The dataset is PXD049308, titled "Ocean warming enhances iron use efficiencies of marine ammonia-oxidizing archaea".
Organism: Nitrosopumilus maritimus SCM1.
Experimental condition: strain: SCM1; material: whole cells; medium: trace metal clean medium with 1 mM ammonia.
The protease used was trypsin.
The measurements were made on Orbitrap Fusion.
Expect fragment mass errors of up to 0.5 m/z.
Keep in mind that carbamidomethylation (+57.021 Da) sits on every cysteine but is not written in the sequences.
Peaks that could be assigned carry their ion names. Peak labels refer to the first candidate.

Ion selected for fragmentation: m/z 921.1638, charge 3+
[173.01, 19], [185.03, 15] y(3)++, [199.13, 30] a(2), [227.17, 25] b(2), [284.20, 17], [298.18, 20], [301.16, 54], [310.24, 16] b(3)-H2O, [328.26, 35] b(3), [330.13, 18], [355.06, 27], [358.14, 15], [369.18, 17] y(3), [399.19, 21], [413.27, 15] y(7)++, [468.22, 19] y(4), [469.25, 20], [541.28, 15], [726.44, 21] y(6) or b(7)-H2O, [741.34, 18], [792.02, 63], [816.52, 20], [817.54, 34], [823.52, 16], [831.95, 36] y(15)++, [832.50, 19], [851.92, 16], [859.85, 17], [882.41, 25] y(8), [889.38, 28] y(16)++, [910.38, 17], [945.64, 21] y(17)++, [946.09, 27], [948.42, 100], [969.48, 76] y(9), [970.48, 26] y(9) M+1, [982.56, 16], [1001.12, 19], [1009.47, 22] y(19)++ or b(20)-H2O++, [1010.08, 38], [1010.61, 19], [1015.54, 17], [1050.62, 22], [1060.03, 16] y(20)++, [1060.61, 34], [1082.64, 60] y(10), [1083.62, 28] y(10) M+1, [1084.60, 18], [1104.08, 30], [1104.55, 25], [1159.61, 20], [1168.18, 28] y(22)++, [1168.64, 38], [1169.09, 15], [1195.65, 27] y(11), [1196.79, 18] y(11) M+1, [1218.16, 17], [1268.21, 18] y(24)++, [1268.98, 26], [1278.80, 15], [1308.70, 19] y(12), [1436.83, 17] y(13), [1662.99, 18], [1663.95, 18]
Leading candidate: ILTVESTGALNPEQIILSGVEEVGHR
Confidence: 99%
Lower-ranked matches: none
Formula: C120H201N33O41 | Matched intensity: 40% | Backbone bonds with an ion: 16 of 25 | Protein match: DNA-directed RNA polymerase subunit Rpo3 (rpo3, A9A5C5) | Position in protein: 183-208